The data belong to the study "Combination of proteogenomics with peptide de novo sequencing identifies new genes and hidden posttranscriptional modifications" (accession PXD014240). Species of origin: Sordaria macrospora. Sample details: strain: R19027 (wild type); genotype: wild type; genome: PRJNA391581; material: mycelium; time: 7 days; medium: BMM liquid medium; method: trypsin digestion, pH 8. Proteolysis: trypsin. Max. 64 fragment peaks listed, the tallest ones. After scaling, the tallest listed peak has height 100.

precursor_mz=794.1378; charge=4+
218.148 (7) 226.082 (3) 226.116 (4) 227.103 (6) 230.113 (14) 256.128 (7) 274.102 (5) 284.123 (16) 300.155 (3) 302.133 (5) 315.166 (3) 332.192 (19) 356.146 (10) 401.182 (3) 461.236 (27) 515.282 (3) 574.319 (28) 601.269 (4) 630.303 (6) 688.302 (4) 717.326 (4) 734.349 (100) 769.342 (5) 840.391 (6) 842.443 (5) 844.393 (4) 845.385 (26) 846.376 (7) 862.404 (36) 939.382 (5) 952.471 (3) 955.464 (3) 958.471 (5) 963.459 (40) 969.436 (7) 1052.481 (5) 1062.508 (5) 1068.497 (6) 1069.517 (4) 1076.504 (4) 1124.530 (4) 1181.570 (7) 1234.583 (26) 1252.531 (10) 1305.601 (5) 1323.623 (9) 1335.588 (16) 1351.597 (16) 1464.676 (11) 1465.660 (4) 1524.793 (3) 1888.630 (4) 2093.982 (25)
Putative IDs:
#1 EATPEEYHLAEVLKDLTGDVTQC[Carbamidomethyl]IENAK, fairly high, 90%
Chemical formula: C136H217N35O50S
Calculated monoisotopic mass: 3172.5234 Da
Error: -0.4 ppm
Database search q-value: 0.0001
Explained peaks: 218.15 y2, 227.10 int. PE, 230.11 int. TQ, 274.10 int. TGD, 284.12 b3-H2O, 300.16 int. AEV, 302.13 b3, 315.17 y3-NH3, 332.19 y3, 356.15 int. PEE, 461.24 y4, 574.32 y5, 717.33 y6-NH3, 734.35 y6, 844.39 y7-H2O, 845.39 y7-NH3, 862.40 y7, 939.38 b8-H2O, 963.46 y8, 1052.48 b9-H2O, 1062.51 y9, 1234.58 y11, 1252.53 b11-H2O, 1351.60 b12-H2O, 1464.68 b13-H2O, 2093.98 b19-H2O